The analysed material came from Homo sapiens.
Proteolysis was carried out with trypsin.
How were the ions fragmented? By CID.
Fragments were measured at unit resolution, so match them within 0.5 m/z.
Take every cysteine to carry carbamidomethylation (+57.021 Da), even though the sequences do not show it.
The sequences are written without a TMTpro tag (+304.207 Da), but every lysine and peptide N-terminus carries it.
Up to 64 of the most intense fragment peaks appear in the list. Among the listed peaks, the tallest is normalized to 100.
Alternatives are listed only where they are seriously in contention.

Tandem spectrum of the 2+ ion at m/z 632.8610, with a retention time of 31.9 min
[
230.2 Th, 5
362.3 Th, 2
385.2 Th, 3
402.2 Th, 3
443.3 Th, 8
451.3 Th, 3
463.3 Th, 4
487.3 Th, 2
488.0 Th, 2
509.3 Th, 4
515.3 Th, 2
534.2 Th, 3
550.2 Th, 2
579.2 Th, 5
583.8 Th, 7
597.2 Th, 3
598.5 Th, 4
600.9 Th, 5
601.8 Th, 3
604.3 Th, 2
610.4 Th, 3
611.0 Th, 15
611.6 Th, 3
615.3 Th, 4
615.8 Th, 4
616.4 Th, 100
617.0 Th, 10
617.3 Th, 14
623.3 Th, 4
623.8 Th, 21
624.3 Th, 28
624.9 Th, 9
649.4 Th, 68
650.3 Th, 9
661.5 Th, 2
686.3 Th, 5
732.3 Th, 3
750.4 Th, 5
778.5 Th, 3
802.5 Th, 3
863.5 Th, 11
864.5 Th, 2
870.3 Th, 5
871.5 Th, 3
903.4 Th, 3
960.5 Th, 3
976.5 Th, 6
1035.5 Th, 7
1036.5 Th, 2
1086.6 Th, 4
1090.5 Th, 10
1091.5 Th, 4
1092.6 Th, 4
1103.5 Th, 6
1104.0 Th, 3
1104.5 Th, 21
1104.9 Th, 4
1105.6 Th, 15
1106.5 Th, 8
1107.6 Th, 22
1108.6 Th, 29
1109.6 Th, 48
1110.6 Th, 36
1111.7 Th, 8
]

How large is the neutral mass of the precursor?
Taking the proton mass 1.00728 off the m/z and then multiplying by 2 gives 1263.707 Da.

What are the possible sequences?
GTADTLLNR (near certain, 99%)

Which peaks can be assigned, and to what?
b_1 362.3
y_3-NH3 385.2
y_3 402.2
y_8-H2O 2+ 443.3
b_2 463.3
y_4 515.3
b_3 534.2
y_5 616.4
parent-H2O 2+ 623.8
b_4 649.4
b_4 M+1 650.3
b_5-H2O 732.3
b_5 750.4
y_7 802.5
b_6 863.5
b_6 M+1 864.5
y_8 903.4
b_7 976.5
b_8 1090.5
b_8 M+1 1091.5

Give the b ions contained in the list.
b1, b2, b3, b4, b5, b6, b7 and b8.

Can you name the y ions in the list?
y3, y4, y5, y7 and y8.

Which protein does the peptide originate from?
Phosphatidylserine lipase ABHD16A (ABHD16A, O95870), residues 191 to 199.